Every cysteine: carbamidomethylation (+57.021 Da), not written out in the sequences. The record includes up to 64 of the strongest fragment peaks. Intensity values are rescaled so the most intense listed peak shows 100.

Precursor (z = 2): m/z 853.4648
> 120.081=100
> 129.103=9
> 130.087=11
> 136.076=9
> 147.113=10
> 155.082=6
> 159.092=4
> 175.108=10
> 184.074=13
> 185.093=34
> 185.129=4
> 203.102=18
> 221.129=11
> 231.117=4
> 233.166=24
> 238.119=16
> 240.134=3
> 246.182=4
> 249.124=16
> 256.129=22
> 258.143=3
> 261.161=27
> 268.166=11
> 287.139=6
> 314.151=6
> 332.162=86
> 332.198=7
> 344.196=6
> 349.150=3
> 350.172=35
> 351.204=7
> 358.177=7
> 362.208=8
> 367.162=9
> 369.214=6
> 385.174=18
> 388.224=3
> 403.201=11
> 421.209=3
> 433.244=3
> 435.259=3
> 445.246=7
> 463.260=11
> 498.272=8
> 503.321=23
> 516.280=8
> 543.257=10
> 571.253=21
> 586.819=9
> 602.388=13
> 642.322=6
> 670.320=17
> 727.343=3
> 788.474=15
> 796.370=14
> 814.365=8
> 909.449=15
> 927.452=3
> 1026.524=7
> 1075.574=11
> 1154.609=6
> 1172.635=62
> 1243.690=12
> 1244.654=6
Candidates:
- TTFLAPGTEWVGSIVK | almost certain
Mods: none
Elemental formula: C80H124N18O23
Intensity explained: 79%
Bonds covered: 10 of 15
Observed mass: 1704.915 Da
Interpreted peaks:
mz,ion
120.081,imm(F)
129.103,y1-H2O
130.087,y1-NH3
147.113,y1
155.082,internal PG
159.092,imm(W)
175.108,a2
185.093,b2-H2O
185.129,internal LA
203.102,b2
221.129,internal TF-CO
233.166,internal FL-CO
238.119,internal PGT-H2O
246.182,y2
249.124,internal TF
256.129,internal PGT
261.161,internal FL
332.162,b3-H2O
332.198,internal FLA
344.196,internal TFL-H2O
350.172,b3
362.208,internal TFL
385.174,internal PGTE
433.244,internal TFLA
435.259,a4
445.246,b4-H2O
463.260,b4
503.321,y5
516.280,b5-H2O
571.253,internal PGTEW
586.819,y11++
602.388,y6
670.320,internal PGTEWV
788.474,y7
1075.574,y10
1154.609,y11-H2O
1172.635,y11
1243.690,y12

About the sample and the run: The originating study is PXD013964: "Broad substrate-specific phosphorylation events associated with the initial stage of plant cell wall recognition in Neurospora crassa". The sample material stems from Neurospora crassa. Recorded for this sample: strain: FGSC 2489; genotype: wild type; medium: Vogel's salts, pre-grown on 2% sucrose; treatment: D-xylose; dose: 2 mM; time: 2 minute. The proteins had been digested by trypsin. Measurements were performed with Q Exactive as the instrument.